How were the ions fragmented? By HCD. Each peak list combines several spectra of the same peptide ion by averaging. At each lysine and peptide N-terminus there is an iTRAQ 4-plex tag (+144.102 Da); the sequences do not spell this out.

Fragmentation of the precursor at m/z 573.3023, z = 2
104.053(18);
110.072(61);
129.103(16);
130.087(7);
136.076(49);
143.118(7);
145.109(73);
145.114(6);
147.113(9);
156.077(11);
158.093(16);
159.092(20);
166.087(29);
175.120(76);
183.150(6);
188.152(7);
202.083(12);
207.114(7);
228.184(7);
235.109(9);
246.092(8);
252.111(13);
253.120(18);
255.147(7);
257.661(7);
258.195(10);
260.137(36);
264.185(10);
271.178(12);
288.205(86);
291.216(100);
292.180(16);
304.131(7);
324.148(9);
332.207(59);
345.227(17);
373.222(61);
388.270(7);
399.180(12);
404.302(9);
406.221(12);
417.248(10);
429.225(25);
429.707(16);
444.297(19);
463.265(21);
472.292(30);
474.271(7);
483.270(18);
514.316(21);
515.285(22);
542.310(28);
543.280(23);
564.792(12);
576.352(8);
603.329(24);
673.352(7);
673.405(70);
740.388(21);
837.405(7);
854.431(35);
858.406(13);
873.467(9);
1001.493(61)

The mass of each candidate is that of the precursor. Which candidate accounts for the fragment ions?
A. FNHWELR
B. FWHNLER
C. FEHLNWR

Result: A, FNHWELR.

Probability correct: 99%
Assigned peaks: 175.120 [y1], 288.205 [y2], 417.248 [y3], 603.329 [y4], 740.388 [y5], 854.431 [y6], 292.180 [b1], 406.221 [b2], 543.280 [b3], 858.406 [b5], 429.707 [b5++], 158.093 [y1-NH3], 271.178 [y2-NH3], 837.405 [y6-NH3], 264.185 [a1], 515.285 [a3], 564.792 [p-NH3++], 110.072 [imm. H], 159.092 [imm. W], 145.109 [tag ion]